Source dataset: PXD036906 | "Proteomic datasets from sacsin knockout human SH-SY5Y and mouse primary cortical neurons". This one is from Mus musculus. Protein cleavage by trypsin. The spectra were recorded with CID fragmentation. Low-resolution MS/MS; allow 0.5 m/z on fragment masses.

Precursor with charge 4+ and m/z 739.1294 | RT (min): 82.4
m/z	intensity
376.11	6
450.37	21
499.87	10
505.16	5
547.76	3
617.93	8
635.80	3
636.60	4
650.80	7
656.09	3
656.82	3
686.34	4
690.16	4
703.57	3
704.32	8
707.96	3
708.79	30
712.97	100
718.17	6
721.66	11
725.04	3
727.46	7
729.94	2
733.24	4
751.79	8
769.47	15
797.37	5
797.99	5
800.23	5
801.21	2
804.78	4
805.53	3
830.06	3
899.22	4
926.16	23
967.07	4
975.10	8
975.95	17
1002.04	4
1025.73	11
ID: (tmt)-QQISNVVNQANLQLFWNM(cam)YNSR [very weak]
Peak labels: b11++ (712.97); y10++ (708.79); b6++ (450.37); b7++ (499.87); b11-H2O++ (704.32); y3 (376.11); b5 (800.23); b4 (686.34); b5 iso1 (801.21)